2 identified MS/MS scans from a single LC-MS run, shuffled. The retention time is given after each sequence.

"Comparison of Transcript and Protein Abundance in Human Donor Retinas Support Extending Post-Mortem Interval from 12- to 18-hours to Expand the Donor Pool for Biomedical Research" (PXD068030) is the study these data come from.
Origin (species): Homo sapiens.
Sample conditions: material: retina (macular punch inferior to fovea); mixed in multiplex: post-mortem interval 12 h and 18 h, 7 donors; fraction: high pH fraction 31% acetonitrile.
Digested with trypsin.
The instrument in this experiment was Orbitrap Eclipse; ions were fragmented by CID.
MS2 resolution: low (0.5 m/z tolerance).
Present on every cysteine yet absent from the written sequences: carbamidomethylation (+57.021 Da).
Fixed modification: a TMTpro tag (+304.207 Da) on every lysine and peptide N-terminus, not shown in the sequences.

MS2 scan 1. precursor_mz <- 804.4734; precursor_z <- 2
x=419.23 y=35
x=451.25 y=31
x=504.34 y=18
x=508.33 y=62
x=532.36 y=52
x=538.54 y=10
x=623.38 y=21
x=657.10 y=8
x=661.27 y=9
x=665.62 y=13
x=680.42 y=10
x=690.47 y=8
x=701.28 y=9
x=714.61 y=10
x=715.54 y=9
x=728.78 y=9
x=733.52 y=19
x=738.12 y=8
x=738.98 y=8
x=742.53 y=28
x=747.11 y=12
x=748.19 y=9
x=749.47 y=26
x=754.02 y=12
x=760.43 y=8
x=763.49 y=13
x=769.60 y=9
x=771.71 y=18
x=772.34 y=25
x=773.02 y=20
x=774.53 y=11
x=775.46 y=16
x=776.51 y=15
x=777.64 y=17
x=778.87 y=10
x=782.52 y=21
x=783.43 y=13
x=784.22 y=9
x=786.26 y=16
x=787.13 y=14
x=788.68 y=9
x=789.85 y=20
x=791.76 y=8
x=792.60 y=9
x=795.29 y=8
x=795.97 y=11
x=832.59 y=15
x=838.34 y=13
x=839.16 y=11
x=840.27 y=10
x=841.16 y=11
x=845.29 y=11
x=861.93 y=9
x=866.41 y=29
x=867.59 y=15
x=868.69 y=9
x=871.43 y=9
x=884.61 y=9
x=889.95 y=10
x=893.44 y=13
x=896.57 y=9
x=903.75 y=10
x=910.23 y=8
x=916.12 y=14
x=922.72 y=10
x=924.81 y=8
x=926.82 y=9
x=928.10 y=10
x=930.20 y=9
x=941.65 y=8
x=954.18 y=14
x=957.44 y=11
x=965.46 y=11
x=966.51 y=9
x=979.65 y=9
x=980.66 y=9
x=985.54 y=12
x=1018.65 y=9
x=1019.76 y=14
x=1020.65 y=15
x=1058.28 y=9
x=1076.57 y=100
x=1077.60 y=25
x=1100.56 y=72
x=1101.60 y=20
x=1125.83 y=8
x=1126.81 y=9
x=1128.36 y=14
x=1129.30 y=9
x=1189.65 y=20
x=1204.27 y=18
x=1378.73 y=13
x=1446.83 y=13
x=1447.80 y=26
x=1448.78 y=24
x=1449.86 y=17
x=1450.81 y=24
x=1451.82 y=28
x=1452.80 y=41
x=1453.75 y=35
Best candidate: NLPLGWDGK
Probability: 0.99
Next best: none in contention
What each peak is: b1 419.23, y1 451.25, a2 504.34, y2 508.33, b2 532.36, y3 623.38, b4 742.53, y5 866.41, y5 M+1 867.59, y6 979.65, b6 985.54, y7 1076.57, y7 M+1 1077.60, b7 1100.56, b7 M+1 1101.60, y8 1189.65
Eluted at 65.9 min

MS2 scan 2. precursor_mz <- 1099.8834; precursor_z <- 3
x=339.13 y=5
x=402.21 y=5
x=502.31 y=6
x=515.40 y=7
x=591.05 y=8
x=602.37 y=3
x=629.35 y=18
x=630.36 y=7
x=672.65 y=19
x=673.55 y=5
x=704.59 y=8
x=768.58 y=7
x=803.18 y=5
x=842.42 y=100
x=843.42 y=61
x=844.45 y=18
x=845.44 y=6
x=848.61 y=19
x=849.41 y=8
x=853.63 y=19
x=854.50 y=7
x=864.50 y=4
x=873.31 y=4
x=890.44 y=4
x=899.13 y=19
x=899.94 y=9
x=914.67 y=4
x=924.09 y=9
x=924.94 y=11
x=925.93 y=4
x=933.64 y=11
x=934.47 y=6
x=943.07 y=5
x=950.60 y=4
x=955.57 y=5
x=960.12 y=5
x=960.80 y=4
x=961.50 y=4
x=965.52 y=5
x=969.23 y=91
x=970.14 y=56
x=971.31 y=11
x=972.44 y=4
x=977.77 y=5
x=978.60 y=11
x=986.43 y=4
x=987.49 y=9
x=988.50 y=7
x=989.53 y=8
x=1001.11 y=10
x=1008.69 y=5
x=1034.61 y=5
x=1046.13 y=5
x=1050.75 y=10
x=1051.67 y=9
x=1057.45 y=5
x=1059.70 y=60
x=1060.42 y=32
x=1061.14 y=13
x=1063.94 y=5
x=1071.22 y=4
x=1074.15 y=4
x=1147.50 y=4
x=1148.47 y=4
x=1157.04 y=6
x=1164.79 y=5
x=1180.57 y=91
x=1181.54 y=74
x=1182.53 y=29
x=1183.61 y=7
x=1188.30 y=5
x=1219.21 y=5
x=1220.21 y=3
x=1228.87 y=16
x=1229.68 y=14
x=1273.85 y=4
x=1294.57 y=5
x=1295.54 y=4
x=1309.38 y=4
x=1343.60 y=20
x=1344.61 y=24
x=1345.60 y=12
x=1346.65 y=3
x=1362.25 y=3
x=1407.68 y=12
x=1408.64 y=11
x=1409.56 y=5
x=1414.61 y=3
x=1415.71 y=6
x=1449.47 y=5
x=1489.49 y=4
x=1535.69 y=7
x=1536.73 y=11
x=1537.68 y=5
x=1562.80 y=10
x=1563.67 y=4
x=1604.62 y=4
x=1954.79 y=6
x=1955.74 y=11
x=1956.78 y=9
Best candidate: PLNPNFCFLQCTSAYPLQPEDVNLR
Probability: 0.99
Next best: none in contention
What each peak is: b2 515.40, b3 629.35, b3 M+1 630.36, y7 842.42, y7 M+1 843.42, b11^2 848.61, b12^2 899.13, b13-18^2 933.64, b14-18^2 969.23, b6 987.49, b6 M+1 988.50, b15^2 1059.70, b7 1147.50, b7 M+1 1148.47, y10 1180.57, y10 M+1 1181.54, b18^2 1228.87, b8 1294.57, b8 M+1 1295.54, y11 1343.60, b9 1407.68, b9 M+1 1408.64, y12 1414.61, b10 1535.69, b14 1954.79
Eluted at 93.5 min